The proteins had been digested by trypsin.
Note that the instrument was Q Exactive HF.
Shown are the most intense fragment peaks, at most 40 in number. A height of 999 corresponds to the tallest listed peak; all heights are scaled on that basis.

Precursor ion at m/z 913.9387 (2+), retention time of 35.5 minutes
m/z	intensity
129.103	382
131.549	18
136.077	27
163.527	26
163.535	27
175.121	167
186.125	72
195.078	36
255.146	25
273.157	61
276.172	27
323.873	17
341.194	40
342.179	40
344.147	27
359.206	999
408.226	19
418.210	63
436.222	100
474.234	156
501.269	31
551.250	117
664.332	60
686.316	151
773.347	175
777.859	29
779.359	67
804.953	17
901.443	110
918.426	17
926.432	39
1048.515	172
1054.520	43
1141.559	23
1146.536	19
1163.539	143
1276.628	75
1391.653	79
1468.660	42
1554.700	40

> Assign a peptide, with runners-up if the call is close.
SGKYDLDFKSPDDPSR
How sure: 0.99

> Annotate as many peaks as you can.
y3 359.206
y7 773.347
y9 1048.515
y1 175.121
y4 474.234
y6 686.316
y10 1163.539
b5 551.250
y8 901.443
b4 436.222
y12 1391.653
y11 1276.628
GK internal 186.125
b7 779.359
b4-H2O 418.210
b3 273.157
b6 664.332
b9 1054.520
b13 1468.660
y13 1554.700
y3-H2O 341.194
y3-NH3 342.179
b8 926.432
y13^2 777.859
DLD internal 344.147
imm Y 136.077
FK internal 276.172
b3-H2O 255.146
b10 1141.559
a4 408.226

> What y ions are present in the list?
y1, y3, y4, y6, y7, y8, y9, y10, y11, y12 and y13.

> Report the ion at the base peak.
The ion at m/z 359.206 is y3, corresponding to the last 3 residues (PSR), charge 1+.

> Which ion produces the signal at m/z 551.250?
At m/z 551.250 the ion is b5, which denotes the first 5 residues (SGKYD), charge 1+.

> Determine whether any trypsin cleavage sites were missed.
The number of missed sites is 2: after K3 and K9.